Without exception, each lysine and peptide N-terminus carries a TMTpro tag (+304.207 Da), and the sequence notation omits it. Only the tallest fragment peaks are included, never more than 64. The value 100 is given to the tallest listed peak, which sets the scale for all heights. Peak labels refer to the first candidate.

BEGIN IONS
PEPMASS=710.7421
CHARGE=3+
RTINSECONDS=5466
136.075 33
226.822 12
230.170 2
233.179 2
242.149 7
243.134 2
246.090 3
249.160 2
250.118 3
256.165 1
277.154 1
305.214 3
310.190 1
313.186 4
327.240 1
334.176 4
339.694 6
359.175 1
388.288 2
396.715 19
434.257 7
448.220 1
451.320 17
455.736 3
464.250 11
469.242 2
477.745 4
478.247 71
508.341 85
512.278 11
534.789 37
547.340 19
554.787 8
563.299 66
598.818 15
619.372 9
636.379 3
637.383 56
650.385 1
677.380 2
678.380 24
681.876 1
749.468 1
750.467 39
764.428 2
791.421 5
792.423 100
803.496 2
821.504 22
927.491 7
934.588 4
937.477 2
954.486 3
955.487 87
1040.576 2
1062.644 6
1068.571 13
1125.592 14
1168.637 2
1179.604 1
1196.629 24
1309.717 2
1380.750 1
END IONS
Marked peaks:
| m/z | ion |
|---|---|
| 451.320 | y1+ |
| 508.341 | y2+ |
| 637.383 | y3+ |
| 750.467 | y4+ |
| 821.504 | y5+ |
| 934.588 | y6+ |
| 1062.644 | y8+ |
| 434.257 | b1+ |
| 547.340 | b2+ |
| 678.380 | b3+ |
| 792.423 | b4+ |
| 955.487 | b5+ |
| 1068.571 | b6+ |
| 1125.592 | b7+ |
| 1196.629 | b8+ |
| 1309.717 | b9+ |
| 1380.750 | b10+ |
| 619.372 | y3-H2O+ |
| 310.190 | y3-H2O++ |
| 803.496 | y5-H2O+ |
| 937.477 | b5-H2O+ |
| 1179.604 | b8-NH3+ |
| 650.385 | a3+ |
| 764.428 | a4+ |
| 927.491 | a5+ |
| 1040.576 | a6+ |
| 1168.637 | a8+ |
| 242.149 | internal IGA |
| 243.134 | internal LE |
| 246.090 | internal MN |
| 249.160 | internal YI-CO |
| 256.165 | internal ALA |
| 277.154 | internal YI |
| 313.186 | internal GALA |
| 334.176 | internal YIG |
| 359.175 | internal IMN |
| 448.220 | internal NYIG |
| 136.075 | imm. Y |
| 305.214 | whole tag |
Peptide call: EIMNYIGALALEGK (0.99)
Modifications: only the fixed ones
Molecular formula: C84[13C]14H162N18[15N]4O27S
Bond coverage: 13 of 13
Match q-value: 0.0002
Neutral mass: 2129.204 Da
Stretches of unproven order: none

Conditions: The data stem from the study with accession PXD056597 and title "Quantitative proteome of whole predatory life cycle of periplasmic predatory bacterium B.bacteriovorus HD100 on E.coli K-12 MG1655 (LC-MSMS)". The sample comes from Bdellovibrio bacteriovorus HD100. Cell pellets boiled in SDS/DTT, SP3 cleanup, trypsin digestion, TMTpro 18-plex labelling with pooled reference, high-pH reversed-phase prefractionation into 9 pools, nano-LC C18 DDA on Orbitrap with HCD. Sample details: strain: HD100 and K-12 MG1655; material: cell pellet; genotype: wild type; medium: Ca/HEPES buffer. Digestion enzyme: trypsin. Instrument = Orbitrap Fusion Lumos.